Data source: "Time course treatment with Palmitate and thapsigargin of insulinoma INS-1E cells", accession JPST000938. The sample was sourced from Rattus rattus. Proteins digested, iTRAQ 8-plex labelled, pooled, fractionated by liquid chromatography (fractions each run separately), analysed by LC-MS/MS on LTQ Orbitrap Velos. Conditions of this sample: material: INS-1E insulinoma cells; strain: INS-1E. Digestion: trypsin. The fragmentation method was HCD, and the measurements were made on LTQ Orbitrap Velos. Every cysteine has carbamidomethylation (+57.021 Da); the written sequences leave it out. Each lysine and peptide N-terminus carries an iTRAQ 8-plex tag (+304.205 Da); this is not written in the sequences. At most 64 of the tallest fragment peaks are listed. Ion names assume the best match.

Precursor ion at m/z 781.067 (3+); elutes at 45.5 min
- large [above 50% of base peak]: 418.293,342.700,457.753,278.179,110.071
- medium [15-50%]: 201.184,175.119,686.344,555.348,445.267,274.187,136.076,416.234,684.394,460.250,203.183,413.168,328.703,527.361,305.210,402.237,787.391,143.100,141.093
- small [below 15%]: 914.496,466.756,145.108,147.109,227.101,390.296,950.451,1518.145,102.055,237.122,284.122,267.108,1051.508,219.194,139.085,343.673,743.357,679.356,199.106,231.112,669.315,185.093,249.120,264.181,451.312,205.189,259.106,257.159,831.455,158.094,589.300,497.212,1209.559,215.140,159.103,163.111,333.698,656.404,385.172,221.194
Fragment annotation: y1 +R 175.12; y2 +V 274.19; y4 +GE 460.25; y5 +E 589.30; y6 +P 686.34; y6^2 343.67; y7 +T 787.39; y8 +Y 950.45; y9 +T 1051.51; y11 +GT 1209.56; b1 +L 418.29; b2 +H 555.35; b2^2 278.18; b3 +E 684.39; b3^2 342.70; b4 +F 831.46; b4^2 416.23; b5^2 +T 466.76; y1-17 158.09; y2-17 257.16; y6-17 669.32; b3-18^2 333.70; b5-18 914.50; b5-18^2 457.75; a1 390.30; a2 527.36; a3 656.40; int(TP) 199.11; int(TI) 215.14; int(PE) 227.10; int(FT-18) 231.11; int(FT) 249.12; int(HE) 267.11; int(PEG) 284.12; int(TPEG) 385.17; int(PEGE) 413.17; imm(E) 102.06; imm(H) 110.07; imm(Y) 136.08; intact tag 305.21
Match: LHEFTISGTTYTPEGEVR
Confidence in the match: confident
Modified residues: only the fixed ones; Monoisotopic mass: 2340.1904 Da; Matched intensity: 74%; Bonds covered: 14 of 17; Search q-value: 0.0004; Residues whose order the peaks leave open: I6-S7, G8-T9, G15-E16